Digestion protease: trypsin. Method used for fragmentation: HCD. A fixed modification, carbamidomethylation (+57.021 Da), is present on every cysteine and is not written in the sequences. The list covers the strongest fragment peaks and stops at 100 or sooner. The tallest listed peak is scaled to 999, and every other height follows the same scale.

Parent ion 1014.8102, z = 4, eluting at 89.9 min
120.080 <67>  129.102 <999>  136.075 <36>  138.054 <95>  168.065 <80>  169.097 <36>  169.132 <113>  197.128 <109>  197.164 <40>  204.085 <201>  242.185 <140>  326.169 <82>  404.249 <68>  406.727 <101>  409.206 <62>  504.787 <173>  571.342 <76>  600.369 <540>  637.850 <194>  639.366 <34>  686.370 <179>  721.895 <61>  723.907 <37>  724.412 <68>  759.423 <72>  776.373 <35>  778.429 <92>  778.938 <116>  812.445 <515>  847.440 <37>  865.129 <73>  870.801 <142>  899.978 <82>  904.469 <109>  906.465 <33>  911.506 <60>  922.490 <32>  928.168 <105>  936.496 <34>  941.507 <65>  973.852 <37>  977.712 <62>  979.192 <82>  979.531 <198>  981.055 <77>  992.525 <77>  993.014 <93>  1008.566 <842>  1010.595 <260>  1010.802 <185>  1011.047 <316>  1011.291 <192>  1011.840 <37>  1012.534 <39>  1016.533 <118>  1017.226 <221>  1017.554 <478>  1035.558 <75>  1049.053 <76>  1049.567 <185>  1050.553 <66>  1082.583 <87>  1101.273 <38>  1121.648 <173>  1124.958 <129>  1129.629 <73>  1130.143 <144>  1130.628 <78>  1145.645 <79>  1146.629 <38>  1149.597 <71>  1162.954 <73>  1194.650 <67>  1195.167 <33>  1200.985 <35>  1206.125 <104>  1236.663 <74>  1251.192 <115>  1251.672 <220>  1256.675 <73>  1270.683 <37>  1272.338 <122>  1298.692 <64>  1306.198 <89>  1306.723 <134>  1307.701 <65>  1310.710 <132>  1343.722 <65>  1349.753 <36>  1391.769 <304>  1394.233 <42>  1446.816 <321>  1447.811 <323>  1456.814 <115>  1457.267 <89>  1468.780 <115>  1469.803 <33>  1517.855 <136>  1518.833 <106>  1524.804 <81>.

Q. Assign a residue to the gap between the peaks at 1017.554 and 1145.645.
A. The spacing comes out at 128.091. That corresponds to lysine (K), residue mass 128.095.

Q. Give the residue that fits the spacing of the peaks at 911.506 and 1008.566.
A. The interval measures 97.060 and matches proline (P), residue mass 97.053.

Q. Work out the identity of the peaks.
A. 404.249 [y3], 600.369 [y5], 812.445 [y7], 406.727 [y7^2+], 911.506 [y8], 1008.566 [y9], 504.787 [y9^2+], 1121.648 [y10], 1236.663 [y11], 1349.753 [y12], 1446.816 [y13], 723.907 [y13^2+], 1517.855 [y14], 759.423 [y14^2+], 1129.629 [y21^2+], 1251.192 [y23^2+], 1307.701 [y24^2+], 1391.769 [y26^2+], 928.168 [y26^3+], 1272.338 [y35^3+], 242.185 [b2], 571.342 [b5], 686.370 [b6], 904.469 [b8], 1017.554 [b9], 1145.645 [b10], 637.850 [b11^2+], 721.895 [b13^2+], 778.429 [b14^2+], 899.978 [b16^2+], 992.525 [b18^2+], 1049.053 [b19^2+], 1149.597 [b21^2+], 1206.125 [b22^2+], 870.801 [b24^3+], 979.192 [b27^3+], 1524.804 [b28^2+], 129.102 [y1-18], 1298.692 [y24-18^2+], 1256.675 [b11-18], 169.097 [PA internal], 169.132 [PV-28 internal], 197.128 [PV internal], 326.169 [PLD internal], 409.206 [PVPD internal], 120.080 [imm(F)], 979.531 [b27^3+ isotope], 1447.811 [y13 isotope]

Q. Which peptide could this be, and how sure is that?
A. KISELDAFLKEPALNEANLSNLKAPLDIPVPDPVKEK
Confidence: high
Could also be: -

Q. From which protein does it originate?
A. Proteasome activator complex subunit 1 (PSME1, Q06323), residues 36 to 72.

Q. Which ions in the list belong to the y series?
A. y3, y5, y7, y8, y9, y10, y11, y12, y13, y14, y21, y23, y24, y26 and y35.

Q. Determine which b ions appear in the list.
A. b2, b5, b6, b8, b9, b10, b11, b13, b14, b16, b18, b19, b21, b22, b24, b27 and b28.

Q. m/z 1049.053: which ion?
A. The signal at m/z 1049.053 corresponds to b19^2+, namely the first 19 residues (KISELDAFLKEPALNEANL), charge 2+.